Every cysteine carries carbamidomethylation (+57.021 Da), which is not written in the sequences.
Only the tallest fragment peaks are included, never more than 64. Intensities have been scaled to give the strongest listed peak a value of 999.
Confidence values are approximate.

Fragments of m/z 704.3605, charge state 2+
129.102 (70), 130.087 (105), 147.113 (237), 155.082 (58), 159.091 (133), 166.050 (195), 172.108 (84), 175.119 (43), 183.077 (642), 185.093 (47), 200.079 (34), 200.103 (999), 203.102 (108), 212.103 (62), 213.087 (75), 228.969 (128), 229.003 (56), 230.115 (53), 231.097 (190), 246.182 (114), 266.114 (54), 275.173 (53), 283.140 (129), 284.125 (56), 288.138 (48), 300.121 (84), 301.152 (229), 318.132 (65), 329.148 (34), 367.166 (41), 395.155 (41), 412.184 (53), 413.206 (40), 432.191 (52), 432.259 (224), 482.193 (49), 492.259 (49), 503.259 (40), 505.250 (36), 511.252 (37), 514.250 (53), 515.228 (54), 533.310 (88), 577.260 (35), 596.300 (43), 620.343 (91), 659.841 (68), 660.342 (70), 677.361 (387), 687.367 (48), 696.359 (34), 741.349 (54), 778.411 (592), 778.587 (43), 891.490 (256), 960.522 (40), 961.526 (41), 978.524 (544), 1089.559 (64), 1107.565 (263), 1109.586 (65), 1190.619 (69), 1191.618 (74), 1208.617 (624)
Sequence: AQTESLTGSTWVK
ID confidence: confident, 99%
Chemical formula: C61H98N16O22; Theoretical neutral mass: 1406.7042 Da; Explained intensity: 83%; Cleavages seen: 11 of 12; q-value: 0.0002; Measured neutral mass: 1406.706 Da; Residues whose order the peaks leave open: A1-Q2
Marked peaks: 129.10 [y1-H2O], 130.09 [y1-NH3], 147.11 [y1], 159.09 [immonium W], 172.11 [a2], 183.08 [b2-NH3], 200.10 [b2], 203.10 [int. TE-CO], 212.10 [int. QT-H2O], 213.09 [int. TE-H2O], 230.12 [int. QT], 231.10 [int. TE], 246.18 [y2], 283.14 [b3-H2O], 284.13 [b3-NH3], 300.12 [int. TES-H2O], 301.15 [b3], 318.13 [int. TES], 412.18 [b4-H2O], 432.19 [int. GSTW], 432.26 [y3], 533.31 [y4], 596.30 [y11-NH3++], 620.34 [y5], 659.84 [y12-H2O++], 660.34 [y6-NH3], 677.36 [y6], 778.41 [y7], 891.49 [y8], 960.52 [y9-H2O], 961.53 [y9-H2O iso1], 978.52 [y9], 1089.56 [y10-H2O], 1107.57 [y10], 1190.62 [y11-H2O], 1191.62 [y11-H2O iso1], 1208.62 [y11]

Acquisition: Recorded for this sample: organism: Metallosphaera javensis; material: whole cells; treatment: none (host monoculture). The proteins had been digested by trypsin. Run on Orbitrap Exploris 480, fragmented with HCD.